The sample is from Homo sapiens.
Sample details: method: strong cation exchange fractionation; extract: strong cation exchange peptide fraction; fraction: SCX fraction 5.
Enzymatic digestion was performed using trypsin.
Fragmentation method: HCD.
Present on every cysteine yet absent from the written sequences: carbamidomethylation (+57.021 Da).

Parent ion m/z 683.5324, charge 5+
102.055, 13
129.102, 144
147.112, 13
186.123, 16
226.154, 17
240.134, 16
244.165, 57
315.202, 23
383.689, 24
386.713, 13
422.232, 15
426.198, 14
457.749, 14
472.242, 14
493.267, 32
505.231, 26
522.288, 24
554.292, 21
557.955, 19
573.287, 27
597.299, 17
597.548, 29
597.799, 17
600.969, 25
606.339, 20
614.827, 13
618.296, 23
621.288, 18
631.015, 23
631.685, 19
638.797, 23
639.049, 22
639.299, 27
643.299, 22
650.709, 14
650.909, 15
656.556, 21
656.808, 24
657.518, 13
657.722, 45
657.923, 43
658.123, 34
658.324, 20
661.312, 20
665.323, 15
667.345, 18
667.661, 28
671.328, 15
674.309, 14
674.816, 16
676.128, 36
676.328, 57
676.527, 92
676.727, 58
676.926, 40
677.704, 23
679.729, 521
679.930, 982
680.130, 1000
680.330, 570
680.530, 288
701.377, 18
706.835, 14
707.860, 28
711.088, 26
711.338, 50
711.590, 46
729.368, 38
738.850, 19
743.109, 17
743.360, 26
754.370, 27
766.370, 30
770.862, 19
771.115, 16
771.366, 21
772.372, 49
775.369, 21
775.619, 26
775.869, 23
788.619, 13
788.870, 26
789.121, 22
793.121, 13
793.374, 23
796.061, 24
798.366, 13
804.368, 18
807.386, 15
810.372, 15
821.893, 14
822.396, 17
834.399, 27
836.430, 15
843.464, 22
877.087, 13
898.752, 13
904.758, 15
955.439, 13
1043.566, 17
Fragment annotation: y1 +K (147.112); y2 +P (244.165); y3 +A (315.202); y5 +EE (573.287); y6 +K (701.377); y7(2+) +A (386.713); y8 +A (843.464); y8(2+) (422.232); y9(2+) +A (457.749); y10(2+) +A (493.267); y12(2+) +KD (614.827); y14(2+) +GE (707.860); y14(3+) (472.242); y16(2+) +KE (836.430); y16(3+) (557.955); y17(3+) +E (600.969); y19(3+) +AE (667.661); y21(3+) +GK (729.368); y23(3+) +AE (796.061); y24(3+) +D (834.399); y25(3+) +Q (877.087); y31(5+) (657.518); b13(2+) (706.835); b26(3+) (904.758); y1-18 (129.102); y2-18 (226.154); b4-18 (426.198); b5-18 (554.292); b7-18 (766.370); b7-18(2+) (383.689); b9-18(2+) (505.231); b15-17(2+) (798.366); a1 (102.055); parent-18(5+) (679.729); parent-17(5+) (679.930); y31(5+) M+1 (657.722); y31(5+) M+2 (657.923); y31(5+) M+3 (658.123); parent-17(5+) M+1 (680.130); parent-17(5+) M+2 (680.330); parent-17(5+) M+3 (680.530)
Peptide matches:
* EGKEKPDQDAEGKAEEKEGEKDAAAAKEEAPK as its M+1 isotope	90%
Modifications: none
Elemental formula: C141H230N40O58
Intensity explained: 75%
Backbone bonds with an ion: 19 of 31
Species: Homo sapiens
Precursor neutral mass: 3412.626 Da (M+1 peak)
Order not fixed by the main ion series: G2-D7, A10-E11, G12-K13, A14-E15, K17-E18, G19-E20, K21-D22